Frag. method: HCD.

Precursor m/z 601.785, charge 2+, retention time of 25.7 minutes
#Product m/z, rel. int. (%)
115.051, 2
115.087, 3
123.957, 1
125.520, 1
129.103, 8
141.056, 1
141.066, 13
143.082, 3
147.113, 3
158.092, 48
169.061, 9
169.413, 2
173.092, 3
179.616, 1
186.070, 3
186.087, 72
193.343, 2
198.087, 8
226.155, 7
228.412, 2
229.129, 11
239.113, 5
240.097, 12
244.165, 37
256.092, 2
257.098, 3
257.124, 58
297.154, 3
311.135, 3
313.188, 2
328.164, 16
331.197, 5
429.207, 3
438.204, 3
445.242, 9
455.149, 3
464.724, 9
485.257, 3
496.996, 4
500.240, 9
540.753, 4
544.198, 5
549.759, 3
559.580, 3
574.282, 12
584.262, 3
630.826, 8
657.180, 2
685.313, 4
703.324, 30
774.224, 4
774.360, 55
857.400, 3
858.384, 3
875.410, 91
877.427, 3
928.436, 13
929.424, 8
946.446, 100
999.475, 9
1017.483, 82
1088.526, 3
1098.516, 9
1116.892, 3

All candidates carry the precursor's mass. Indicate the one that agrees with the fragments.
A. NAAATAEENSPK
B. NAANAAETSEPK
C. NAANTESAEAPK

Choose A, NAAATAEENSPK.

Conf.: very strong, 99%
Ion assignments: y(1) 147.113; y(2) 244.165; y(3) 331.197; y(4) 445.242; y(5) 574.282; y(6) 703.324; y(7) 774.360; y(8) 875.410; y(8)²⁺ 438.204; y(9) 946.446; y(10) 1017.483; y(11) 1088.526; b(2) 186.087; b(3) 257.124; b(4) 328.164; b(5) 429.207; b(6) 500.240; y(1)-H2O 129.103; y(2)-H2O 226.155; y(3)-H2O 313.188; y(6)-H2O 685.313; y(8)-H2O 857.400; y(8)-NH3 858.384; y(9)-H2O 928.436; y(9)-NH3 929.424; y(9)-H2O²⁺ 464.724; y(10)-H2O 999.475; b(2)-NH3 169.061; b(3)-H2O 239.113; b(3)-NH3 240.097; b(4)-NH3 311.135; a(2) 158.092; a(3) 229.129; internal AA-CO 115.087; internal AA 143.082; internal AT 173.092